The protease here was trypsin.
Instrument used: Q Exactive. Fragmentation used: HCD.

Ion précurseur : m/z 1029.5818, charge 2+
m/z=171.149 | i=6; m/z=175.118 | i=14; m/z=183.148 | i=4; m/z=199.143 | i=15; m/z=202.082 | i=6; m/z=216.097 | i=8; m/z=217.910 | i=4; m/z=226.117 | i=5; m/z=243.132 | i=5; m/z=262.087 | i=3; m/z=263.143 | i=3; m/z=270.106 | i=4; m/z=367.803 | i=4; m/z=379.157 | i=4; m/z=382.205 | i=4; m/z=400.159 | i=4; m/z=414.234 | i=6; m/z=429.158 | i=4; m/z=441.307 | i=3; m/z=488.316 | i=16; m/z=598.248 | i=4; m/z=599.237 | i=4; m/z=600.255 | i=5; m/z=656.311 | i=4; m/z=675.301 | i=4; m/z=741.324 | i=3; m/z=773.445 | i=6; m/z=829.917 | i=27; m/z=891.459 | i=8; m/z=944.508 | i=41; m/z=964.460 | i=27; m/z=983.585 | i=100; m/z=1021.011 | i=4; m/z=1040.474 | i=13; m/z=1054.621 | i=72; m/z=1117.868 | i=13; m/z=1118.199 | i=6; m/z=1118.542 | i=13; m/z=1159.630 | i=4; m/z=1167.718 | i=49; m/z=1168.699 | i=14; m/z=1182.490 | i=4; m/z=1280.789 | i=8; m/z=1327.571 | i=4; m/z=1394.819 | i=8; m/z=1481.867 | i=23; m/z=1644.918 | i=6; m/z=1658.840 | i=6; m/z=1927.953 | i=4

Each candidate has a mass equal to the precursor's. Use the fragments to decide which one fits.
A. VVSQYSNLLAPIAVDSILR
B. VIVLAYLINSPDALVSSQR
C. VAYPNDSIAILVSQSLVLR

Answer: A
Matched b and y fragment ions: 13 for A, 1 for B and 1 for C.

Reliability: 99%
Assignments: y1 175.118, y4 488.316, y7 773.445, y9 983.585, y10 1054.621, y11 1167.718, y12 1280.789, y13 1394.819, y14 1481.867, y15 1644.918, b2 199.143, b4 414.234, b8 891.459, a2 171.149, int. SN 202.082, int. SQ 216.097, int. SQY 379.157